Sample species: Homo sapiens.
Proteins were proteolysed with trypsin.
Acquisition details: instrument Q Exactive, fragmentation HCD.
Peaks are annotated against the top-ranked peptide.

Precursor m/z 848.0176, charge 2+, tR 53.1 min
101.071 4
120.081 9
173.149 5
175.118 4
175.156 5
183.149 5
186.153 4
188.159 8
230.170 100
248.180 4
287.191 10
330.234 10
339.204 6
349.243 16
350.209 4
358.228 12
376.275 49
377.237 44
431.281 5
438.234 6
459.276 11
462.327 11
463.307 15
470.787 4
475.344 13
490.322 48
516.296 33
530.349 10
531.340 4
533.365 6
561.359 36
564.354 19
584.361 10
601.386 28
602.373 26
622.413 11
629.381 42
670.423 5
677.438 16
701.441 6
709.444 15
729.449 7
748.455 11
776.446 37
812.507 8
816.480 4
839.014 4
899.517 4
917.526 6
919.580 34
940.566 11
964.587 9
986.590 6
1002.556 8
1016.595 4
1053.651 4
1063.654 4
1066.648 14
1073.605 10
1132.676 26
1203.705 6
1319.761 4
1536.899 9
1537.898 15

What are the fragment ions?
376.28	y1
475.34	y2
622.41	y3
709.44	y4
919.58	y6
1066.65	y7
287.19	b1
358.23	b2
459.28	b3
516.30	b4
629.38	b5
776.45	b6
986.59	b8
1319.76	b11
330.23	a2
431.28	a3
601.39	a5
748.46	a6
839.01	parent-H2O²⁺
120.08	imm F
230.17	cleaved tag

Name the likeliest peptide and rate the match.
1. [TMT6plex]-GATGIFPLSFVK[TMT6plex] (confidence 99%)

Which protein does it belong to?
Neutrophil cytosol factor 4 (NCF4, Q15080), residues 214 to 225.

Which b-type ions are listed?
b1, b2, b3, b4, b5, b6, b8 and b11.

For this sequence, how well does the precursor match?
The calculated m/z equals 848.0159; accordingly, the error equals +2.0 ppm.